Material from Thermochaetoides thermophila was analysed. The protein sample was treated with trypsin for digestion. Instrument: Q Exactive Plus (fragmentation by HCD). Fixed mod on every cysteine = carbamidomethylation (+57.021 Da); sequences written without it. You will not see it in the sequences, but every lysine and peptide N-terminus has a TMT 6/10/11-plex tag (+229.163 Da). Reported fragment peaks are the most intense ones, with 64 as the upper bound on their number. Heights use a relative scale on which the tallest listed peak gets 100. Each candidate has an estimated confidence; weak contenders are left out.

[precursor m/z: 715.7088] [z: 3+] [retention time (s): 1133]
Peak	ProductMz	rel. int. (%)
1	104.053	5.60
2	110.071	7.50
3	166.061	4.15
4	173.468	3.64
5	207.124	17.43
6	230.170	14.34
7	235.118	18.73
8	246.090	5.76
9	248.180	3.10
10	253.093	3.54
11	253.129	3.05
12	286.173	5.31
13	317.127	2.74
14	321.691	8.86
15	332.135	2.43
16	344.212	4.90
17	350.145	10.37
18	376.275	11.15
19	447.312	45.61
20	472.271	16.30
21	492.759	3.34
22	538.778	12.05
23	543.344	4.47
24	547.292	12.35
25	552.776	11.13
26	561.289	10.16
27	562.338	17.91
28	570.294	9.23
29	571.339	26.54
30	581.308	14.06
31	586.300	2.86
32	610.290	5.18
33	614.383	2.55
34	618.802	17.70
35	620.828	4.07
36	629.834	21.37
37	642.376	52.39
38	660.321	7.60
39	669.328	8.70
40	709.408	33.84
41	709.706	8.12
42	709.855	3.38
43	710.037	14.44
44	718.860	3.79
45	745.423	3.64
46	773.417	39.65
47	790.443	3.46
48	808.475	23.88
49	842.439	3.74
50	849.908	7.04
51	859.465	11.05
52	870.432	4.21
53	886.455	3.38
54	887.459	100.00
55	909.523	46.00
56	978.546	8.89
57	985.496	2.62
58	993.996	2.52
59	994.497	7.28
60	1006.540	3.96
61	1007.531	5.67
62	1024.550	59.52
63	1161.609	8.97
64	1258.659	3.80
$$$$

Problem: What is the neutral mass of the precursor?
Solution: The neutral mass is 2144.105 Da, from (m/z − 1.00728) × 3.

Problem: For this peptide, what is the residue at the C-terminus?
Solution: Residue: lysine (K).

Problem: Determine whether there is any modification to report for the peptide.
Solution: Yes, the peptide bears deamidation on N9.

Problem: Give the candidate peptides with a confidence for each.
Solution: NQVAMNPHN[Deamidated]TVFDAK - 99%

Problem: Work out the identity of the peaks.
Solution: 104.053 Imm-M; 110.071 Imm-H; 207.124 int. PH-CO; 230.170 whole tag; 235.118 int. PH; 246.090 int. MN; 253.093 int. HN[Deamidated]; 317.127 int. AMN; 344.212 b(1)+; 350.145 int. PHN[Deamidated]; 376.275 y(1)+; 447.312 y(2)+; 472.271 b(2)+; 543.344 a(3)+; 552.776 b(8)-NH3++; 561.289 b(8)++; 562.338 y(3)+; 571.339 b(3)+; 581.308 y(8)++; 610.290 b(9)-NH3++; 614.383 a(4)+; 618.802 b(9)++; 620.828 y(9)-H2O++; 629.834 y(9)++; 642.376 b(4)+; 660.321 b(10)-H2O++; 669.328 b(10)++; 709.408 y(4)+; 709.706 parent-H2O+++; 709.855 b(11)-H2O++; 710.037 parent-NH3+++; 718.860 b(11)++; 745.423 a(5)+; 773.417 b(5)+; 808.475 y(5)+; 849.908 b(13)++; 859.465 a(6)+; 870.432 b(6)-NH3+; 887.459 b(6)+; 909.523 y(6)+; 1006.540 y(7)-H2O+; 1007.531 y(7)-NH3+; 1024.550 y(7)+; 1161.609 y(8)+; 1258.659 y(9)+

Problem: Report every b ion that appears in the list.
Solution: b1, b2, b3, b4, b5, b6, b8, b9, b10, b11 and b13.

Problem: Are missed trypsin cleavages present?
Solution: Missed cleavages: none.

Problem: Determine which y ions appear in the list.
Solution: y1, y2, y3, y4, y5, y6, y7, y8 and y9.